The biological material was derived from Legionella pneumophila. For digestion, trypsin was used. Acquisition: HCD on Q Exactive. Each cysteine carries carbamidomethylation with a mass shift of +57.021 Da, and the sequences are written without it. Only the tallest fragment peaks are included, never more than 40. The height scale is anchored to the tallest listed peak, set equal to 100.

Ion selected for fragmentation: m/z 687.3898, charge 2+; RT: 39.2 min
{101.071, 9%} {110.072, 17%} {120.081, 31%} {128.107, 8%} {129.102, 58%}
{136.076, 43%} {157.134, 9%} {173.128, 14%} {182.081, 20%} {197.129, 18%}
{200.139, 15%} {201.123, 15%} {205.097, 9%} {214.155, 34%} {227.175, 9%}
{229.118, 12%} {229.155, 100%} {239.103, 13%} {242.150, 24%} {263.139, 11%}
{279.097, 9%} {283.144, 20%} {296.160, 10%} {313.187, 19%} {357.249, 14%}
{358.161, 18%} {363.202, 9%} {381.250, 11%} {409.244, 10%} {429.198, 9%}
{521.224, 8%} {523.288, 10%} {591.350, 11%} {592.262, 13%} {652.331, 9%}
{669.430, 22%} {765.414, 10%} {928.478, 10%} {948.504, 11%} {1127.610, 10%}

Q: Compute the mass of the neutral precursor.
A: The expression (m/z − 1.00728) × 2 evaluates to 1372.765 Da.

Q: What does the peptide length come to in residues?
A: Peptide length = 12 residues.

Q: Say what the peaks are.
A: 101.071 is a_1+, 136.076 is Y immonium, 200.139 is internal-AK, 201.123 is internal-ID-CO, 214.155 is a_2+, 229.118 is internal-ID, 229.155 is y_2+, 242.150 is b_2+, 296.160 is b_3-NH3+, 313.187 is b_3+, 357.249 is y_3+, 358.161 is internal-IDE, 363.202 is internal-YAK, 409.244 is b_4-NH3+, 429.198 is internal-AIDE, 521.224 is internal-DEIY, 523.288 is b_5-H2O+, 591.350 is y_5+, 652.331 is b_6-H2O+, 765.414 is b_7-H2O+, 928.478 is b_8-H2O+, 948.504 is y_8+, 1127.610 is b_10-H2O+

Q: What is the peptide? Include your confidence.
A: QLAIDEIYAKPL
Estimated probability: 99%

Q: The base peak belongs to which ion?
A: The ion y_2+ gives the peak at m/z 229.155; it corresponds to the last 2 residues (PL), charge 1+.

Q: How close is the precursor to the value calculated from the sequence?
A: Calculation gives m/z 687.3874, hence an error of +3.5 ppm.

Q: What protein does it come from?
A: Uncharacterized protein (C3928_00090, A0A2S6F926), residues 99 to 110; it is shared, with other genes numbering 5.

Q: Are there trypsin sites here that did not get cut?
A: Zero missed sites.